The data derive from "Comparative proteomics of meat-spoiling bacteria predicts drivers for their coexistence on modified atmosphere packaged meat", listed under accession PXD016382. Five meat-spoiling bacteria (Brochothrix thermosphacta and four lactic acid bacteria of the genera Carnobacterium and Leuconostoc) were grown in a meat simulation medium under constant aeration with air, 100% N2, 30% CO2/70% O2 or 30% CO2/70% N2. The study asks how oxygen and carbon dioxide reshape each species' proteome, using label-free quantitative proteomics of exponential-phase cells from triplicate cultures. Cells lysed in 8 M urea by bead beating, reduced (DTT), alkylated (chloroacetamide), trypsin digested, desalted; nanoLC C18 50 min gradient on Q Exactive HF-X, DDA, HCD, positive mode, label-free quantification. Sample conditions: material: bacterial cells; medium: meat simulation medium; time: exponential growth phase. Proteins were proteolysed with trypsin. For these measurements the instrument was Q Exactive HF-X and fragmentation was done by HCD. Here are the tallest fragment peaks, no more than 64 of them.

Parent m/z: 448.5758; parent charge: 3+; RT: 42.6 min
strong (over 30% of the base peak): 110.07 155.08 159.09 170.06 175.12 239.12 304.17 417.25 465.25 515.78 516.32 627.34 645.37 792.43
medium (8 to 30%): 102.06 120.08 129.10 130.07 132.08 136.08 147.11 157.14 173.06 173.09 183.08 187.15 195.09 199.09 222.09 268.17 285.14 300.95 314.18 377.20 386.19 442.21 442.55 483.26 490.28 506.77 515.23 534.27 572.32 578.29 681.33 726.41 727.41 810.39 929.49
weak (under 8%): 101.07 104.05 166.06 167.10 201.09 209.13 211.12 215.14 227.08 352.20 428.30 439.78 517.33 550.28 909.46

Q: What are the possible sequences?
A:
* EAITHFEVIER (near certain, 99%)

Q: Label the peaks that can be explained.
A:
  792.43 y6
  515.78 y8++
  417.25 y3
  465.25 y7++
  239.12 TH internal
  110.07 imm(H)
  175.12 y1
  304.17 y2
  516.32 y4
  645.37 y5
  810.39 b7-H2O
  102.06 a1
  120.08 imm(F)
  183.08 b2-H2O
  572.32 y9++
  173.09 a2
  534.27 b5-H2O
  386.19 THF internal
  506.77 y8-H2O++
  314.18 b3
  187.15 IT-CO internal
  515.23 THFE internal
  285.14 HF internal
  929.49 y7
  215.14 IT internal
  352.20 ITH internal
  209.13 y3++
  201.09 b2
  211.12 TH-CO internal
  909.46 b8-H2O